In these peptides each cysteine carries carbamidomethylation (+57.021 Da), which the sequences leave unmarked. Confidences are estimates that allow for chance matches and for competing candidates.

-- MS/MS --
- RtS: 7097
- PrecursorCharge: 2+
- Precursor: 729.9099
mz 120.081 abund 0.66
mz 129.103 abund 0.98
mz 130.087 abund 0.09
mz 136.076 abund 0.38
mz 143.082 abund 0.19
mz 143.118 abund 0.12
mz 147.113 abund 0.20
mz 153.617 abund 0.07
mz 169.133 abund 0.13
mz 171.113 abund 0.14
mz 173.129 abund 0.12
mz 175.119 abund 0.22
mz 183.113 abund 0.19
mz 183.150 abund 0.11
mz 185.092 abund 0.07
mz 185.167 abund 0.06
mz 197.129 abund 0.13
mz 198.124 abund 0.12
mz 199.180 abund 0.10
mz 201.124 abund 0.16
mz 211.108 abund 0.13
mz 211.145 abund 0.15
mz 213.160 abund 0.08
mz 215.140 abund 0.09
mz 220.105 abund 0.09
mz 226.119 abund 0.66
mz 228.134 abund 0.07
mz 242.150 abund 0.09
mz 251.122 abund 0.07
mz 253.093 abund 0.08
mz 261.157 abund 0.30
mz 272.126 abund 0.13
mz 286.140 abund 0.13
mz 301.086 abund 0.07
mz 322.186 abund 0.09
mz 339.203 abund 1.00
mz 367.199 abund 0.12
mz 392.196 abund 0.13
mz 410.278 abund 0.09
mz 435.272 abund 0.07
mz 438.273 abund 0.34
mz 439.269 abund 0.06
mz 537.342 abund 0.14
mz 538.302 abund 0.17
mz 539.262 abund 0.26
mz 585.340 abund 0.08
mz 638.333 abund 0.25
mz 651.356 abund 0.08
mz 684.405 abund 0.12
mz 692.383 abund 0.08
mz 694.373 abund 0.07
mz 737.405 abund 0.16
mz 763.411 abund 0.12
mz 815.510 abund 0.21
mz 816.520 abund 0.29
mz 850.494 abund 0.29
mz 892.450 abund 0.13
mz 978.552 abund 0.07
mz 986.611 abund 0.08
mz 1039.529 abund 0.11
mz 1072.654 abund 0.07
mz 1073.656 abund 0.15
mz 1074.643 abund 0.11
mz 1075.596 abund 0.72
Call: QVGVPQLVVFMNK (confidence 0.99)
Mods: none
Chemical formula: C67H111N17O17S
Calculated monoisotopic mass: 1457.8065 Da
Precursor mass error: -0.8 ppm
Intensity explained: 52%
Cleavages seen: 10 of 12
Observed mass: 1457.805 Da
Stretches of unproven order: Q1-V2, G3-V4
Matched peaks: 147.113 y1+ +K, 261.157 y2+ +N, 392.196 y3+ +M, 539.262 y4+ +F, 638.333 y5+ +V, 737.405 y6+ +V, 850.494 y7+ +L, 978.552 y8+ +Q, 1075.596 y9+ +P, 538.302 y9++, 228.134 b2+ +QV, 129.103 y1-H2O+, 130.087 y1-NH3+, 211.108 b2-NH3+, 367.199 b4-NH3+, 339.203 int. PQL, 438.273 int. VPQL, 537.342 int. PQLVV, 684.405 int. PQLVVF, 120.081 F immonium

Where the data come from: The enzyme used for digestion was trypsin. The peptide ions were fragmented by HCD; the mass spectrometer was Q Exactive.